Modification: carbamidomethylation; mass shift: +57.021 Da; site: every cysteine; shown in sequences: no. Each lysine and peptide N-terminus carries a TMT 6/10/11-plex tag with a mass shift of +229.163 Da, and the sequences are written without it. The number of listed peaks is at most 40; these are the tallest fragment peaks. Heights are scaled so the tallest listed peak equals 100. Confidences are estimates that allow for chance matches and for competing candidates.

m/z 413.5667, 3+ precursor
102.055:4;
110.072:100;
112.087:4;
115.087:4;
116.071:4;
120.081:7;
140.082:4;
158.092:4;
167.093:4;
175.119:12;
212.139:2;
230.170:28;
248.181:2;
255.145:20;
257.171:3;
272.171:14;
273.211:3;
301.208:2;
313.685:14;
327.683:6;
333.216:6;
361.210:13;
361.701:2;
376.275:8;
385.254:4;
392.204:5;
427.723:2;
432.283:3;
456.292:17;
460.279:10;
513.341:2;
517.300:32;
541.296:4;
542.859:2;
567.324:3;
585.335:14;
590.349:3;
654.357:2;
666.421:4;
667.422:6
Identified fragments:
| m/z | ion |
|---|---|
| 102.055 | E immonium |
| 110.072 | H immonium |
| 112.087 | R-NH3 immonium |
| 158.092 | y1-NH3 |
| 175.119 | y1 |
| 230.170 | cleaved tag |
| 255.145 | y2-NH3 |
| 272.171 | y2 |
| 327.683 | b4(2+) |
| 333.216 | a1 |
| 361.210 | b1 |
| 361.701 | y6(2+) |
| 385.254 | y3 |
| 392.204 | b5(2+) |
| 427.723 | b6(2+) |
| 432.283 | a2 |
| 456.292 | y4 |
| 460.279 | b2 |
| 517.300 | b3 |
| 567.324 | y5-H2O |
| 585.335 | y5 |
| 654.357 | b4 |
Assignment: MVGHEALPR
How sure: almost certain
Not ruled out: none
Modified residues: only the fixed ones | Calculated monoisotopic mass: 1237.6804 Da | Error: -1.7 ppm | Bond coverage: 8 of 8 | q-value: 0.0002 | Peptide ends: one end was not made by the enzyme | Residues the ladder does not order: none

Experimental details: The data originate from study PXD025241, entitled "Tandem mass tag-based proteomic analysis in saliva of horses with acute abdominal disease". The material is from Equus caballus. Peptides were produced with trypsin as the protease. Mass spectrometer used: Q Exactive Plus.